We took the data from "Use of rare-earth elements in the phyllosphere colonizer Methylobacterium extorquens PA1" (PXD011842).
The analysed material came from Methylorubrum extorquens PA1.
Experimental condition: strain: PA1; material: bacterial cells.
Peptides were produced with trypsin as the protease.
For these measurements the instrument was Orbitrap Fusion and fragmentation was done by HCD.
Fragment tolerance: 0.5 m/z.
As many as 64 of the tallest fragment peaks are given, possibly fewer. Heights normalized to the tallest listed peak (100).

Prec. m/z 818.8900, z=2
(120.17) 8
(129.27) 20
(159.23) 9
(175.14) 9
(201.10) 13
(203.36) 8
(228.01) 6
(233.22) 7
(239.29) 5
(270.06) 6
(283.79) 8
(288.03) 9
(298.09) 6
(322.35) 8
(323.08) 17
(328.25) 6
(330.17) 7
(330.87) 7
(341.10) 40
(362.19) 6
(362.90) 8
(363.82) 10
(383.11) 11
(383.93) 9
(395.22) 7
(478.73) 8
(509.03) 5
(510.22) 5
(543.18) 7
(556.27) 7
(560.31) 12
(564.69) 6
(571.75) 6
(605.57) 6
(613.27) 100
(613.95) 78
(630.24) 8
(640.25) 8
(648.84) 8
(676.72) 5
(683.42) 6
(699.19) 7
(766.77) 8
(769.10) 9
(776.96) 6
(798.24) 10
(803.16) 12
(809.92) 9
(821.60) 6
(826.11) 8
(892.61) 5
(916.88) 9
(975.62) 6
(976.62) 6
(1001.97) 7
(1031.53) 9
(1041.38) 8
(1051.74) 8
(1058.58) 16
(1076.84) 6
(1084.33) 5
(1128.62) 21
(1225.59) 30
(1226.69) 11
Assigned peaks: 175.14: y1, 383.11: y3, 803.16: y7, 1031.53: y9, 1128.62: y10, 1225.59: y11, 613.27: y11++, 648.84: y12++, 270.06: b3, 341.10: b4, 323.08: b4-H2O, 395.22: b5-NH3, 809.92: prec-H2O++, 120.17: imm F, 1226.69: y11 isotope
Candidate: [Gln->pyro-Glu]-QASAAPPDLSAFDAHR
Certainty: 99%
Mods: cyclisation to pyroglutamate on the N-terminus; Molecular formula: C71H105N21O24; Theoretical neutral mass: 1635.7641 Da; Error: +0.8 ppm; Share of listed intensity explained: 40%; Cleavages seen: 8 of 15; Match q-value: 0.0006; Neutral mass: 1635.765 Da; Stretches of unproven order: Q1-S3, D8-L9, S10-D13, A14-H15